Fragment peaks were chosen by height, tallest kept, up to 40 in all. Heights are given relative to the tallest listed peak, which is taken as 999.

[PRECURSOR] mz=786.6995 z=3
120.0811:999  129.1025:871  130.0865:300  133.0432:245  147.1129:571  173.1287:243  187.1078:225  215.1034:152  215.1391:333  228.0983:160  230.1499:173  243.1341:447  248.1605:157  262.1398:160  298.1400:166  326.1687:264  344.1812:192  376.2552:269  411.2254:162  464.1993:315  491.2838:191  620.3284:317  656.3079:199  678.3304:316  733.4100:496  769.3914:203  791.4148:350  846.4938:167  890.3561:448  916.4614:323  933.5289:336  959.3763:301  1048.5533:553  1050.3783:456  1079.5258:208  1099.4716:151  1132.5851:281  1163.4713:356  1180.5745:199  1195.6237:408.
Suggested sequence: KPAEM[Oxidation]DSDC[Carbamidomethyl]LFDSLIEDTKK
Probability correct: 0.98
Other possibilities: nothing close
Modifications: oxidation on M5 and carbamidomethylation on C9
Chemical formula: C99H160N24O38S2
Mass error: -0.0 ppm
Cleavages seen: 11 of 19
Protein match: DNA topoisomerase 2 (LOC118272495, A0A2H1VFE3)
Position in protein: 1417-1436
Species: Spodoptera frugiperda
Precursor neutral mass: 2357.077 Da
Order not shown by the fragments: K1-D8, T18-K19
Annotated peaks:
120.0811:999[F immonium]  129.1025:871[y1-H2O]  130.0865:300[y1-NH3]  133.0432:245[C(cam) immonium]  147.1129:571[y1]  173.1287:243[?]  187.1078:225[?]  215.1034:152[?]  215.1391:333[internal-IE-CO]  228.0983:160[?]  230.1499:173[internal-TK]  243.1341:447[internal-IE]  248.1605:157[?]  262.1398:160[?]  298.1400:166[internal-PAE]  326.1687:264[?]  344.1812:192[?]  376.2552:269[y3]  411.2254:162[?]  464.1993:315[?]  491.2838:191[y4]  620.3284:317[y5]  656.3079:199[?]  678.3304:316[?]  733.4100:496[y6]  769.3914:203[?]  791.4148:350[?]  846.4938:167[y7]  890.3561:448[b8]  916.4614:323[?]  933.5289:336[y8]  959.3763:301[?]  1048.5533:553[y9]  1050.3783:456[b9]  1079.5258:208[?]  1099.4716:151[b10-CH4SO]  1132.5851:281[?]  1163.4713:356[b10]  1180.5745:199[?]  1195.6237:408[y10].

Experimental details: The study covers Spodoptera frugiperda and Trichoplusia ni. Recorded for this sample: strain: Sf21; material: cells; extract: tryptic peptides, high pH reversed-phase prefractionated; method: MaxQuant Andromeda peak list, HCD FTMS. Enzymatic digestion was performed using trypsin. Multiply charged fragments may be listed at their singly charged m/z, since the data were charge-deconvoluted.